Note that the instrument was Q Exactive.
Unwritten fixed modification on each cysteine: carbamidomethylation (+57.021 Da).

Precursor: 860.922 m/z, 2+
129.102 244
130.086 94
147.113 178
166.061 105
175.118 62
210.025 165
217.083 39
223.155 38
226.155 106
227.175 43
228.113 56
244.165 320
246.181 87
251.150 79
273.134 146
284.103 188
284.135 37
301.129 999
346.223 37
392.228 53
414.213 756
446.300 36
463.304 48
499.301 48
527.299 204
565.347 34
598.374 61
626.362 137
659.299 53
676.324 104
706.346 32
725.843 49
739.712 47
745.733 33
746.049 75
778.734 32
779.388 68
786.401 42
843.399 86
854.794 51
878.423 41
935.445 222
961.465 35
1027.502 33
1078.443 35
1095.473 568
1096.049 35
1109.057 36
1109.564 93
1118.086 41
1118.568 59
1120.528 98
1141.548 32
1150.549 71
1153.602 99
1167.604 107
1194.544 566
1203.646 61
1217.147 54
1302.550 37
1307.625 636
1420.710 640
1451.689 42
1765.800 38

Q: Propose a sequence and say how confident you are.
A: YHLLVCGTTPCMIR
ID confidence: 99%
Next best: -

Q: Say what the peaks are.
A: 175.118 -> y1, 223.155 -> HL-CO internal, 227.175 -> LL internal, 251.150 -> HL internal, 273.134 -> a2, 301.129 -> b2, 414.213 -> b3, 463.304 -> HLLV internal, 499.301 -> a4, 527.299 -> b4, 598.374 -> a5, 626.362 -> b5, 659.299 -> y5-NH3, 676.324 -> y5, 779.388 -> y13 2+, 786.401 -> b6, 878.423 -> y7, 935.445 -> y8, 1027.502 -> b9-H2O, 1078.443 -> y9-NH3, 1095.473 -> y9, 1194.544 -> y10, 1307.625 -> y11, 1420.710 -> y12

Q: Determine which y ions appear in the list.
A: y1, y5, y7, y8, y9, y10, y11, y12 and y13.